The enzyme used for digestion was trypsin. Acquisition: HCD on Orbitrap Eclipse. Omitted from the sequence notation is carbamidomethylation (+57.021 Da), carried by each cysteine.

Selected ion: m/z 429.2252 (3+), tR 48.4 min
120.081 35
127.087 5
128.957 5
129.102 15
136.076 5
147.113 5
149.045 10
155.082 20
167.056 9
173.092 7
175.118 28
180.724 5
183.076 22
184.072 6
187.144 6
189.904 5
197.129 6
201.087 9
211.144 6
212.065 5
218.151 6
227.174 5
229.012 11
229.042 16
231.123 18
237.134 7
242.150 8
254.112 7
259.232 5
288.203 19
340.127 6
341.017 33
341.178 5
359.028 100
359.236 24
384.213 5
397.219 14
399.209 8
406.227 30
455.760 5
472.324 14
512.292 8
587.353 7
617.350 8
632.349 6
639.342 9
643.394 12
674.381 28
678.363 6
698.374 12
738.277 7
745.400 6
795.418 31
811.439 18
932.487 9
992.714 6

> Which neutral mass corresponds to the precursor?
Neutral mass = 3 × (m/z − 1.00728) = 1284.654 Da.

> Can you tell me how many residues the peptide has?
11 residues long.

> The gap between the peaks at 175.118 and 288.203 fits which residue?
The match is leucine or isoleucine (L/I): gap 113.085, residue mass 113.084.

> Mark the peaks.
175.118 (y1), 288.203 (y2), 359.236 (y3), 472.324 (y4), 587.353 (y5), 674.381 (y6), 811.439 (y7), 406.227 (y7^2+), 455.760 (y8^2+), 397.219 (y7-H2O^2+), 212.065 (b2-NH3), 340.127 (int HSD), 120.081 (imm(F))

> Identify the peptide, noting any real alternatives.
- NNFVHSDLALR (prob. 99%)

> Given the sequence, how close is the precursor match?
Taking 429.2264 as the calculated m/z, the error equals -2.9 ppm.